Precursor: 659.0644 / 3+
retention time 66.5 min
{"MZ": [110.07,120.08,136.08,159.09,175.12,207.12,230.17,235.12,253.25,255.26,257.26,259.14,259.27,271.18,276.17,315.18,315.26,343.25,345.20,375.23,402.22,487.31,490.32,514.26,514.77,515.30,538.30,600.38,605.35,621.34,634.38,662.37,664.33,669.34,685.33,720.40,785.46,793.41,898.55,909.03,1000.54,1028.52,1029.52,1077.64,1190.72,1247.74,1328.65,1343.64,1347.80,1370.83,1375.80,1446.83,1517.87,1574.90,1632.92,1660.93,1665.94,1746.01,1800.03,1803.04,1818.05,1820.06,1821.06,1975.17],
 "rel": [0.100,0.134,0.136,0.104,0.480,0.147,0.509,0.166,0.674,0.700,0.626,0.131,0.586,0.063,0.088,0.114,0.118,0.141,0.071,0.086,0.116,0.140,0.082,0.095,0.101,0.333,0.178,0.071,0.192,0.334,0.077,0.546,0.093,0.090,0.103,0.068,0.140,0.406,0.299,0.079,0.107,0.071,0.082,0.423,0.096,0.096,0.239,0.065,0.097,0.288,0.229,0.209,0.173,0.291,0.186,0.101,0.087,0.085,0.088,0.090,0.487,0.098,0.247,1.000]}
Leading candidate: (+229.16)-IFDK(+229.16)DIGQAAGLLR
Match confidence: 99%
Alternatives: nothing close
Mods: a TMT 6/10/11-plex tag on the N-terminus and a TMT 6/10/11-plex tag on K4; Formula: C84[13C]8H153N21[15N]2O24; Precursor error: +2.3 ppm; Share of listed intensity explained: 39%; Backbone bonds with an ion: 11 of 13; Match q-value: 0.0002; Protein's organism: Pisum sativum; Measured neutral mass: 1974.171 Da; Order taken from the database: K4-D5
Matched peaks: 120.08 [F immonium], 175.12 [y1], 230.17 [whole tag], 271.18 [y2-NH3], 315.26 [a1], 343.25 [b1], 490.32 [b2], 600.38 [y6], 605.35 [b3], 785.46 [y8], 898.55 [y9], 1077.64 [b5], 1190.72 [b6], 1247.74 [b7], 1347.80 [a8], 1370.83 [y11], 1375.80 [b8], 1446.83 [b9], 1517.87 [b10], 1574.90 [b11], 1632.92 [y13], 1975.17 [p]
Likely also present: (+229.16)-DGIFMPHWNMNANSVM(+15.99)YVTR [z=4] - 276.17 [y2], 375.23 [y3], 402.22 [b2], 515.30 [b3], 538.30 [y4], 662.37 [b4], 685.33 [y5], 793.41 [b5]

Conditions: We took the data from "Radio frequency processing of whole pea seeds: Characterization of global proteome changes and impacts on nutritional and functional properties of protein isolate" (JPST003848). Species of origin: Lathyrus oleraceus subsp. oleraceus. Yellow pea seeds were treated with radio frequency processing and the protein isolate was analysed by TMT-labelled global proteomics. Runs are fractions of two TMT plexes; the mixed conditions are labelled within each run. Experimental condition: material: seed protein isolate. Proteolytic enzyme: trypsin. The measurements were made on Q Exactive.